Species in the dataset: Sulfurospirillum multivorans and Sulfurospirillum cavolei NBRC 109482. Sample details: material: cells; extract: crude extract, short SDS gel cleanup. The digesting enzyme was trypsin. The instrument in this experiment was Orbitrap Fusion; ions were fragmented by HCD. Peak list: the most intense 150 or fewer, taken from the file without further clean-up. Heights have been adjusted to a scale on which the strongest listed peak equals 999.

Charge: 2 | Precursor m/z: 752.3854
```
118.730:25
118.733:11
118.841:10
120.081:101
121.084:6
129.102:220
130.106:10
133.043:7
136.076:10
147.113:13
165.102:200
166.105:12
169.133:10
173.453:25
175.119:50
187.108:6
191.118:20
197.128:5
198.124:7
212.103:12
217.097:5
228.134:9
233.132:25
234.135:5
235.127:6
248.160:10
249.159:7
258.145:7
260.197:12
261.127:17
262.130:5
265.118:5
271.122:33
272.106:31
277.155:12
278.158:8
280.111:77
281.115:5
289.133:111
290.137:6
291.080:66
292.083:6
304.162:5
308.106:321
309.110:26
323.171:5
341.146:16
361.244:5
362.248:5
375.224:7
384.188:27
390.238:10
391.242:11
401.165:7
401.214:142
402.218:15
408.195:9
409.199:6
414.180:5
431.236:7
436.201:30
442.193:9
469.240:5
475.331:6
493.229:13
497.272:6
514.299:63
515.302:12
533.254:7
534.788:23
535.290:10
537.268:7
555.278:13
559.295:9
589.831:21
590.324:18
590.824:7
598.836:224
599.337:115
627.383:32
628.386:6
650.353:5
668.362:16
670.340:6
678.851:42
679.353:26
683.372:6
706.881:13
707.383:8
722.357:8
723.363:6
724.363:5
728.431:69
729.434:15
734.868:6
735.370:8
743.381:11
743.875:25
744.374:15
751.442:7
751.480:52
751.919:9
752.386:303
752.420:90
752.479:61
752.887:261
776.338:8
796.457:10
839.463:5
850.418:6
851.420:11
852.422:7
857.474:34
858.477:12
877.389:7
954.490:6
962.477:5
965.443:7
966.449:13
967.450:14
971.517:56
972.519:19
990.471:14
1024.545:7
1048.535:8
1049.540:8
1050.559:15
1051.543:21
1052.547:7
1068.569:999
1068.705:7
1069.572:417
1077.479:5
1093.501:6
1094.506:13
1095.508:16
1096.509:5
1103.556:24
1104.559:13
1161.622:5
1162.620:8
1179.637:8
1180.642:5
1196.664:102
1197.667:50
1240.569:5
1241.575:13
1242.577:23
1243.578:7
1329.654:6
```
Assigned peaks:
1068.569 → y9
1069.572 → y9 isotope
308.106 → b2
752.386 → precursor++
752.887 → precursor++ isotope
598.836 → y10++
401.214 → y3
599.337 → y10++ isotope
289.133 → C[Carbamidomethyl]K internal
1196.664 → y10
120.081 → imm(F)
280.111 → a2
728.431 → y6
514.299 → y4
971.517 → y8
1197.667 → y10 isotope
175.119 → y1
678.851 → y11++
857.474 → y7
627.383 → y5
436.201 → b3
384.188 → y3-NH3
679.353 → y11++ isotope
309.110 → b2 isotope
743.875 → precursor-NH3++
1103.556 → b9
534.788 → y9++
1051.543 → y9-NH3
589.831 → y10-H2O++
972.519 → y8 isotope
590.324 → y10-NH3++
668.362 → PNETIL internal
341.146 → PNE internal
729.434 → y6 isotope
1050.559 → y9-H2O
402.218 → y3 isotope
744.374 → precursor-NH3++ isotope
990.471 → b8
1104.559 → b9 isotope
555.278 → PNETI internal
212.103 → PN internal
858.477 → y7 isotope
515.302 → y4 isotope
743.381 → precursor-H2O++
535.290 → y9++ isotope
442.193 → PNET internal
1179.637 → y10-NH3
776.338 → b6
590.824 → y10-NH3++ isotope
1052.547 → y9-NH3 isotope
533.254 → b4
133.043 → imm(C(cam))
877.389 → b7
497.272 → y4-NH3
290.137 → C[Carbamidomethyl]K internal isotope
954.490 → y8-NH3
628.386 → y5 isotope
670.340 → y11-NH3++
121.084 → imm(F) isotope
1329.654 → b11
281.115 → a2 isotope
304.162 → y2
1180.642 → y10-NH3 isotope
469.240 → KPNE internal
839.463 → y7-H2O
962.477 → a8
Shortlist:
- FC[Carbamidomethyl]KPNETILPER - 99%
Modified residues: carbamidomethylation on C2
Mass error: +0.7 ppm
Share of listed intensity explained: 74%
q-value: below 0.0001
From protein: S-ribosylhomocysteine lyase (luxS, A0AA86AN91)
Species: Sulfurospirillum multivorans
Stretches of unproven order: none